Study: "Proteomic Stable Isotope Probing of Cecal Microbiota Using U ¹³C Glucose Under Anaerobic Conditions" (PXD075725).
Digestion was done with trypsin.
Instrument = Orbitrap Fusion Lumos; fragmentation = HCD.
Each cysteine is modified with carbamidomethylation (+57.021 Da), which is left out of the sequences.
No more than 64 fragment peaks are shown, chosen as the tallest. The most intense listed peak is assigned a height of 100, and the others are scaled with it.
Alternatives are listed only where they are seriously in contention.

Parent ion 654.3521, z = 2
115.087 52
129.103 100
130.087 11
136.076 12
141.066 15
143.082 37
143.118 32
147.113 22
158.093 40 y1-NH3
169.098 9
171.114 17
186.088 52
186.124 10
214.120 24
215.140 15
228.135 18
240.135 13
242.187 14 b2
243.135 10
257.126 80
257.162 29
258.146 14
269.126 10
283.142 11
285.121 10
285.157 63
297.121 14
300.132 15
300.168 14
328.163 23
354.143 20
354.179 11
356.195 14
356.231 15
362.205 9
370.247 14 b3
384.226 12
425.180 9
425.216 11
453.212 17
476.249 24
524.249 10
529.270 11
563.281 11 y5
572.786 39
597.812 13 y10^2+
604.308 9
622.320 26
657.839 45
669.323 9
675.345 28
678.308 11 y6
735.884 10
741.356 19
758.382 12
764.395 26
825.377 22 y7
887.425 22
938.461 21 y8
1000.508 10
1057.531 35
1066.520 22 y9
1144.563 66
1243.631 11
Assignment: IKQLFDESTAR
Confidence: 0.90
Modified residues: none
Molecular formula: C57H94N16O19
Calculated monoisotopic mass: 1306.6881 Da
Precursor mass error: +1.2 ppm
Bond coverage: 6 of 10
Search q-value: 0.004
Measured neutral mass: 1306.690 Da